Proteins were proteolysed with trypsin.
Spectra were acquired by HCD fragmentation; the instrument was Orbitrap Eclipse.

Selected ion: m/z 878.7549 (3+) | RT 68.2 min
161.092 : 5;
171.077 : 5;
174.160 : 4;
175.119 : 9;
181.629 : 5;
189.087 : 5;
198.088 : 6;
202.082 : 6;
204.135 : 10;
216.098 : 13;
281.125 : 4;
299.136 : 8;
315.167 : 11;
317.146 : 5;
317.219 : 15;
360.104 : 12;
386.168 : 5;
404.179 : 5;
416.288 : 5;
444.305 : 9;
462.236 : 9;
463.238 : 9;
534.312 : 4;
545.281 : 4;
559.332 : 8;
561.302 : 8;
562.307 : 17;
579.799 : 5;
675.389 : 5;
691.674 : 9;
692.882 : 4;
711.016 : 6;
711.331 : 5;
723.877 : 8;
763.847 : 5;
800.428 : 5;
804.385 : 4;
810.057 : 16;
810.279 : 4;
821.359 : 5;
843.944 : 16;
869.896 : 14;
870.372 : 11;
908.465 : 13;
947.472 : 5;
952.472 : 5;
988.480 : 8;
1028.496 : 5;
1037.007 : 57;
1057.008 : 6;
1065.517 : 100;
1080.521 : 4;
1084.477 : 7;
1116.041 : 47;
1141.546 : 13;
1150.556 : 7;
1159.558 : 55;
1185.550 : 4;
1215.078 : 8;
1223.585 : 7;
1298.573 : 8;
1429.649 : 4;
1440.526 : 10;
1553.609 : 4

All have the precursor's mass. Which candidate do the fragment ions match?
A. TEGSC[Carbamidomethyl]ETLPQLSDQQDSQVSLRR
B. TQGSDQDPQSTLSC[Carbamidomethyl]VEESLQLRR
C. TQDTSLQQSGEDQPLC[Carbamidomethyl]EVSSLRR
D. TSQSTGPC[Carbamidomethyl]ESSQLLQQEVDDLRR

D, namely TSQSTGPC[Carbamidomethyl]ESSQLLQQEVDDLRR.

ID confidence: almost certain
Peaks accounted for:
* 175.119 = y1
* 444.305 = y3
* 559.332 = y4
* 579.799 = y9 2+
* 692.882 = y11 2+
* 800.428 = y13 2+
* 843.944 = y14 2+
* 908.465 = y15 2+
* 988.480 = y16 2+
* 1037.007 = y17 2+
* 1065.517 = y18 2+
* 1116.041 = y19 2+
* 1159.558 = y20 2+
* 1223.585 = y21 2+
* 189.087 = b2
* 317.146 = b3
* 404.179 = b4
* 1028.496 = y17-NH3 2+
* 1057.008 = y18-NH3 2+
* 1150.556 = y20-H2O 2+
* 1215.078 = y21-NH3 2+
* 171.077 = b2-H2O
* 299.136 = b3-H2O
* 386.168 = b4-H2O
* 161.092 = a2
* 198.088 = int(SQ-H2O)
* 216.098 = int(SQ)